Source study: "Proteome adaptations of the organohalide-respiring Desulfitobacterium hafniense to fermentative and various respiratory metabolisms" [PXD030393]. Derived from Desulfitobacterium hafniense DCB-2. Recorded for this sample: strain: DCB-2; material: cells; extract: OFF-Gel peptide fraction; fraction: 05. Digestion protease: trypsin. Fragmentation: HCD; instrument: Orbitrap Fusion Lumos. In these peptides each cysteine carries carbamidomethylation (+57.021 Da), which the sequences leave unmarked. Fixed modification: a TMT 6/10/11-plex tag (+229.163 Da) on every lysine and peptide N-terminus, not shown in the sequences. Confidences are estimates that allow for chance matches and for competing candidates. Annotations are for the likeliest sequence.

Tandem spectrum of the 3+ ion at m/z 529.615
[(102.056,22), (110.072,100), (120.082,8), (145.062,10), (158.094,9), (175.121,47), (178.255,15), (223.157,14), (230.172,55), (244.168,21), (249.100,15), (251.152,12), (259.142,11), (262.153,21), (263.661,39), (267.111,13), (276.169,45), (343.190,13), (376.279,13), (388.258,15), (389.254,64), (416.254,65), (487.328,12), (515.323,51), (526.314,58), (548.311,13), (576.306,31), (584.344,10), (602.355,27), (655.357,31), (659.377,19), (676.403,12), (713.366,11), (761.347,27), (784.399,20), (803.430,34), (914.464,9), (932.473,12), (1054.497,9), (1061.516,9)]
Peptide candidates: no reliable match